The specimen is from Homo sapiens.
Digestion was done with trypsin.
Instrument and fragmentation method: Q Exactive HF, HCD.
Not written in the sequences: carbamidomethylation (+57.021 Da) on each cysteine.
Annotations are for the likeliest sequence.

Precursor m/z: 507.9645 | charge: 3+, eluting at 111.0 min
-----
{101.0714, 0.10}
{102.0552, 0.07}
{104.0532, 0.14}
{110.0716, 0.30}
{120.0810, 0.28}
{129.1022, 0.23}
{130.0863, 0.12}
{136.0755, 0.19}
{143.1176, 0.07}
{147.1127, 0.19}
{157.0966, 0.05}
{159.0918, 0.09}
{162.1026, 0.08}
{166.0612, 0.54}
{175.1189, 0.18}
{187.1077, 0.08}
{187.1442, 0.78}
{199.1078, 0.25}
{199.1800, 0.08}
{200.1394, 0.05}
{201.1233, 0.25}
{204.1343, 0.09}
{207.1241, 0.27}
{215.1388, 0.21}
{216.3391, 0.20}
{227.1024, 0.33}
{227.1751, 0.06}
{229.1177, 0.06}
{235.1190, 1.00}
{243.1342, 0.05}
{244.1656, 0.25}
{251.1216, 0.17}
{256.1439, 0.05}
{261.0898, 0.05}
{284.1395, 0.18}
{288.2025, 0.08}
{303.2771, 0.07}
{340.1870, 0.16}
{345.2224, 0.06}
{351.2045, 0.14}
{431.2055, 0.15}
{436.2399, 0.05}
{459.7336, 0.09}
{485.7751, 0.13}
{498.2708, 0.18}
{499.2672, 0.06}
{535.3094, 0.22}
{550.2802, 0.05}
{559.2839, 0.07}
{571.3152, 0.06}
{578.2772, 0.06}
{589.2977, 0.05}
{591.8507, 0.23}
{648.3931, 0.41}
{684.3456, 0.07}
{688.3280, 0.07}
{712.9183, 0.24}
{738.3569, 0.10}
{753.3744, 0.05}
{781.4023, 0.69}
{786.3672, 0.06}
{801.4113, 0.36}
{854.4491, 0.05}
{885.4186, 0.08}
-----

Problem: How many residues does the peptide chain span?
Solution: Length: 14 residues.

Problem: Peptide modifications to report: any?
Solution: Negative.

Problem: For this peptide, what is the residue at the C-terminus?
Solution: That is arginine (R).

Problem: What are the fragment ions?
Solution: y1 at 175.12, y3 at 345.22, y5 at 571.32, y8++ at 436.24, y9++ at 485.78, y10++ at 535.31, y11++ at 591.85, y12++ at 648.39, y13++ at 712.92, b2 at 227.10, b3 at 340.19, y8-NH3 at 854.45, a2 at 199.11, imm(E) at 102.06

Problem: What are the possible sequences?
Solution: PELLVVGSRPELGR (confidence 99%)

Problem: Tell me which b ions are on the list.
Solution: b2 and b3.